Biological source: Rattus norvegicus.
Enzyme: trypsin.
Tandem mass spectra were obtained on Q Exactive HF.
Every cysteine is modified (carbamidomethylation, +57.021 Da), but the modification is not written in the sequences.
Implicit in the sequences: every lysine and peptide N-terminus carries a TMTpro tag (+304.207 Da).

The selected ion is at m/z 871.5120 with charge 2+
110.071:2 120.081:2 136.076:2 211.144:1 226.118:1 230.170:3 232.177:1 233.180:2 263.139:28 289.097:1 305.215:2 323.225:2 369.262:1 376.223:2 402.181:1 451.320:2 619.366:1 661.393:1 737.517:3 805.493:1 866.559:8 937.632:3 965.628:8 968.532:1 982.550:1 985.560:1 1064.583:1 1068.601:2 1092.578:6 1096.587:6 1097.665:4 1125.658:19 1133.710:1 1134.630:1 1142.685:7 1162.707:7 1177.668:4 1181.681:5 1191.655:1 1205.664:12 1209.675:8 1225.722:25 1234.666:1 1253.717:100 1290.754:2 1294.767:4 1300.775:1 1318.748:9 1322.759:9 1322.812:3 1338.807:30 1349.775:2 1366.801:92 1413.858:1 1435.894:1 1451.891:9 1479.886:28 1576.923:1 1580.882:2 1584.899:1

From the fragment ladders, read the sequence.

The precursor m/z of 871.5120 at charge 2+ translates to a neutral mass of 1741.009 Da.

Here is the b series, read from the N-terminus and starting from a proton (1.007):
b1 737.517: +736.510 = K(+304.21) with the terminal +304.21
b2 866.559: +129.042 = E
b3 965.628: +99.069 = V
b4 1125.658: +160.030 = C(+57.02)
b5 1253.717: +128.059 = Q
b6 1366.801: +113.084 = L/I
b7 1479.886: +113.085 = L/I
From the final b ion to the whole peptide (MH+ minus water): 244.12 = a gap, perhaps F + P, or L/I + M

Together the steps give KEVCQLL{244.12}, with each open stretch written as its mass. Mass does not tell L from I, so L stands for either.

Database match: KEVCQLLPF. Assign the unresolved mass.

Gap 244.12 -> PF (244.121)
Calculated mass 1741.009 Da; observed 1741.009 Da.

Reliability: confident, 99%
Ions assigned:
120.081  immonium F
211.144  LP internal
263.139  y2
289.097  CQ internal
305.215  tag ion
376.223  y3
402.181  CQL internal
737.517  b1
866.559  b2
937.632  a3
965.628  b3
1097.665  a4
1125.658  b4
1225.722  a5
1253.717  b5
1338.807  a6
1349.775  b6-NH3
1366.801  b6
1451.891  a7
1479.886  b7